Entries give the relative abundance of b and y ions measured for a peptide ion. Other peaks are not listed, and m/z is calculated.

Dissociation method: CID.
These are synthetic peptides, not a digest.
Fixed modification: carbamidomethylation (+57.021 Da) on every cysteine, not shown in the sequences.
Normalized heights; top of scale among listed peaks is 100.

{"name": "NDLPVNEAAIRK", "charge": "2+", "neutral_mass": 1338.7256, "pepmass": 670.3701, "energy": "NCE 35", "mz": [230.077, 303.214, 343.161, 344.211, 401.233, 416.298, 440.214, 450.767, 487.335, 499.293, 539.282, 555.835, 558.372, 597.317, 613.349, 653.325, 687.415, 782.368, 801.458, 853.405, 900.526, 924.442, 997.579, 1037.526, 1110.663, 1193.627, 1225.690], "intensity": [7, 5, 22, 3, 1, 2, 2, 1, 5, 53, 2, 100, 9, 1, 2, 3, 4, 2, 11, 1, 5, 1, 80, 1, 2, 2, 1], "ann": ["b2", "y2", "b3", "y6^2", "y7^2", "y3", "b4", "y8^2", "y4", "y9^2", "b5", "y10^2", "y5", "b11^2", "y11^2", "b6", "y6", "b7", "y7", "b8", "y8", "b9", "y9", "b10", "y10", "b11", "y11"]}

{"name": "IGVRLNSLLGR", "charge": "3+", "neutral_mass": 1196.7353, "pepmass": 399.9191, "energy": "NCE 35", "mz": [171.113, 173.116, 175.119, 213.645, 229.658, 232.140, 270.181, 270.187, 273.174, 327.208, 330.195, 345.224, 370.724, 426.282, 427.266, 458.309, 464.788, 483.808, 512.319, 514.322, 539.366, 542.833, 545.341, 653.409, 659.383, 740.441, 853.525], "intensity": [7, 5, 2, 1, 2, 18, 1, 1, 3, 8, 1, 68, 11, 1, 16, 7, 7, 5, 1, 66, 1, 100, 8, 4, 1, 8, 4], "ann": ["b2", "y3^2", "y1", "b4^2", "y4^2", "y2", "b3", "b5^2", "y5^2", "b6^2", "y6^2", "y3", "b7^2", "b4", "b8^2", "y4", "y8^2", "b9^2", "b10^2", "y9^2", "b5", "y10^2", "y5", "b6", "y6", "b7", "b8"]}

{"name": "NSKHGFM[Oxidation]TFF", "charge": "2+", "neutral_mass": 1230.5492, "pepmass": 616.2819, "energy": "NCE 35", "mz": [202.082, 262.632, 313.155, 330.177, 336.167, 409.684, 414.202, 451.697, 460.208, 467.236, 515.744, 524.258, 533.742, 559.260, 561.238, 671.326, 708.306, 765.328, 818.361, 902.387, 919.409, 1030.481, 1066.477, 1117.514], "intensity": [3, 1, 23, 4, 1, 6, 7, 24, 10, 6, 19, 9, 100, 32, 13, 17, 5, 2, 38, 39, 15, 9, 5, 2], "ann": ["b2", "b5^2", "y2", "b3", "b6^2", "b7^2", "y3", "y7^2", "b8^2", "b4", "y8^2", "b5", "b9^2", "y9^2", "y4", "b6", "y5", "y6", "b7", "y7", "b8", "y8", "b9", "y9"]}

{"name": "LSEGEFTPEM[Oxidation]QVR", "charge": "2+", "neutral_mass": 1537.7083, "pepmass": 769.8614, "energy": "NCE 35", "mz": [274.187, 330.166, 387.187, 388.192, 402.246, 438.716, 512.250, 516.230, 549.281, 605.282, 663.298, 669.803, 678.324, 713.319, 764.346, 775.377, 861.399, 876.424, 990.441, 1023.493, 1137.477, 1152.535, 1209.557, 1265.535, 1338.599, 1364.604], "intensity": [4, 2, 2, 1, 5, 1, 1, 16, 11, 3, 19, 21, 5, 9, 1, 25, 1, 100, 3, 82, 3, 7, 17, 2, 3, 9], "ann": ["y2", "b3", "b4", "y6^2", "y3", "y7^2", "y8^2", "b5", "y4", "y10^2", "b6", "y11^2", "y5", "y12^2", "b7", "y6", "b8", "y7", "b9", "y8", "b10", "y9", "y10", "b11", "y11", "b12"]}

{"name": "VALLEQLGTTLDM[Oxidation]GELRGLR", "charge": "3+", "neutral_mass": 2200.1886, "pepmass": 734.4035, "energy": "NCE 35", "mz": [251.166, 284.197, 288.203, 345.224, 372.230, 397.281, 400.741, 474.258, 501.326, 526.324, 531.772, 588.314, 614.410, 638.838, 654.382, 689.361, 717.872, 767.466, 800.474, 824.488, 838.443, 902.965, 925.535, 928.993, 947.509, 957.504, 1014.046, 1026.583, 1051.567, 1062.536, 1139.667, 1175.620, 1254.694, 1700.878], "intensity": [1, 9, 1, 1, 1, 6, 1, 3, 1, 5, 4, 4, 1, 4, 7, 12, 74, 14, 1, 3, 44, 100, 1, 1, 2, 1, 1, 1, 10, 1, 1, 1, 1, 1], "ann": ["y4^2", "b3", "y2", "y3", "y6^2", "b4", "y7^2", "y8^2", "y4", "b5", "y9^2", "y10^2", "y5", "y11^2", "b6", "y12^2", "y13^2", "b7", "y7", "b8", "y15^2", "y16^2", "b9", "b17^2", "y8", "b18^2", "b19^2", "b10", "y19^2", "y9", "b11", "y10", "b12", "b16"]}

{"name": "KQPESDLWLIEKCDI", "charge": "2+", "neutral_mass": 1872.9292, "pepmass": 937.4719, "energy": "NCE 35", "mz": [354.214, 407.159, 483.256, 535.254, 538.776, 549.285, 570.288, 595.318, 664.297, 670.348, 685.315, 696.347, 734.396, 777.381, 798.399, 809.395, 814.411, 871.925, 873.424, 890.465, 984.479, 1076.544, 1097.563, 1189.629, 1210.647, 1304.656, 1339.689, 1391.688, 1467.784, 1520.730, 1617.783, 1627.815, 1742.842, 1745.841], "intensity": [1, 10, 4, 18, 1, 1, 2, 1, 31, 3, 15, 2, 2, 27, 15, 20, 15, 100, 22, 21, 19, 17, 24, 23, 48, 4, 27, 7, 11, 1, 67, 1, 1, 1], "ann": ["b3", "y3", "b4", "y4", "y8^2", "b9^2", "b5", "y9^2", "y5", "b11^2", "b6", "y11^2", "b12^2", "y6", "b7", "y13^2", "b13^2", "b14^2", "y14^2", "y7", "b8", "y8", "b9", "y9", "b10", "y10", "b11", "y11", "b12", "y12", "y13", "b13", "b14", "y14"]}

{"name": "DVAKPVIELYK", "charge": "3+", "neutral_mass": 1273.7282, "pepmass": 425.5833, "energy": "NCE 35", "mz": [147.113, 155.592, 207.621, 212.134, 215.103, 256.147, 286.140, 305.682, 310.176, 333.197, 414.235, 426.745, 511.287, 530.824, 552.303, 564.819, 580.358, 610.356, 665.387, 723.440, 764.455, 852.483, 861.508, 965.567], "intensity": [7, 2, 1, 1, 100, 1, 3, 5, 14, 27, 25, 1, 1, 12, 69, 1, 2, 46, 17, 9, 1, 4, 51, 1], "ann": ["y1", "y2^2", "b4^2", "y3^2", "b2", "b5^2", "b3", "b6^2", "y2", "y5^2", "b4", "b8^2", "b5", "y9^2", "y4", "b10^2", "y10^2", "b6", "y5", "b7", "y6", "b8", "y7", "b9"]}